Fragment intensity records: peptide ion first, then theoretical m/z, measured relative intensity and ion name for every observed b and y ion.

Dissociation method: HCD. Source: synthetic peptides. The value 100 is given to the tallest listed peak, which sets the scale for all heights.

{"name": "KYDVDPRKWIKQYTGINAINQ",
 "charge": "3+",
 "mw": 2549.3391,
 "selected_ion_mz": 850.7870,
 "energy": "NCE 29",
 "mzs": [147.076,261.119,292.166,374.203,407.193,506.261,621.288,715.401,779.430,830.437,911.486,965.536,996.539,1053.560,1089.079,1121.559,1145.621,1202.642],
 "intensities": [45,28,5,3,7,3,100,5,26,5,5,22,9,8,27,4,30,4],
 "assignment": ["y(1)","y(2)","b(2)","y(3)","b(3)","b(4)","b(5)","b(11)++","b(12)++","y(8)","b(14)++","y(16)++","b(16)++","b(17)++","b(18)++","y(10)","b(19)++","b(20)++"]}

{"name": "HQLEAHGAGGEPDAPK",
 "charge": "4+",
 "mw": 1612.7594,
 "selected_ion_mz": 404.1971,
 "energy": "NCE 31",
 "mzs": [147.113,244.166,264.145,266.125,315.203,358.677,387.188,422.707,430.230,451.217,479.728,508.251,527.282,544.249,579.289,716.347],
 "intensities": [31,100,76,32,39,38,85,31,49,60,85,14,51,25,28,6],
 "assignment": ["y(1)","y(2)","y(5)++","b(2)","y(3)","b(6)++","b(7)++","b(8)++","y(4)","b(9)++","b(10)++","b(4)","y(5)","b(11)++","b(5)","b(6)"]}

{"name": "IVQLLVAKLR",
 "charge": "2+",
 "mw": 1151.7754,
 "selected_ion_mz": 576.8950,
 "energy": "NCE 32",
 "mzs": [175.119,213.160,288.203,341.218,350.247,406.789,416.298,454.302,470.819,487.335,520.353,567.386,586.404,699.488,812.572,940.630,1039.699],
 "intensities": [25,41,9,82,4,5,11,30,49,50,47,5,79,100,84,99,8],
 "assignment": ["y(1)","b(2)","y(2)","b(3)","y(6)++","y(7)++","y(3)","b(4)","y(8)++","y(4)","y(9)++","b(5)","y(5)","y(6)","y(7)","y(8)","y(9)"]}

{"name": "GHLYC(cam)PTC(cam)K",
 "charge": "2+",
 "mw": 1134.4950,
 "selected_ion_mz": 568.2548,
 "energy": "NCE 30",
 "mzs": [147.113,195.088,307.143,308.172,408.191,415.187,471.235,505.244,539.744,631.266,665.275,828.338,941.422,989.397],
 "intensities": [12,100,17,36,4,2,6,42,9,10,18,39,51,5],
 "assignment": ["y(1)","b(2)","y(2)","b(3)","y(3)","b(7)++","b(4)","y(4)","y(8)++","b(5)","y(5)","y(6)","y(7)","b(8)"]}

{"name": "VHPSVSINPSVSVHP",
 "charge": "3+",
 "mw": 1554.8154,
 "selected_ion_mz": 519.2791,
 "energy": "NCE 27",
 "mzs": [116.071,237.135,253.130,304.164,313.169,352.198,360.706,361.695,417.727,418.717,421.219,439.230,466.253,509.769,518.775,520.288,538.298,602.820,607.320,625.330,652.354,660.351,720.404,720.883,722.383,834.447,836.426],
 "intensities": [12,53,17,11,2,5,2,100,10,14,3,19,8,2,13,11,23,2,91,27,8,8,35,1,98,39,12],
 "assignment": ["y(1)","b(2)","y(2)","b(6)++","y(6)++","y(3)","b(7)++","y(7)++","b(8)++","y(8)++","b(4)","y(4)","b(9)++","b(10)++","y(10)++","b(5)","y(5)","b(12)++","b(6)","y(6)","b(13)++","y(13)++","b(7)","b(14)++","y(7)","b(8)","y(8)"]}

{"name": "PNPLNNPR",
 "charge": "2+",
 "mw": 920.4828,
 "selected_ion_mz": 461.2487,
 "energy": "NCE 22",
 "mzs": [212.103,272.172,355.701,386.215,412.722,422.240,500.258,613.342,710.394,824.437],
 "intensities": [62,4,20,2,9,1,6,2,100,6],
 "assignment": ["b(2)","y(2)","y(6)++","y(3)","y(7)++","b(4)","y(4)","y(5)","y(6)","y(7)"]}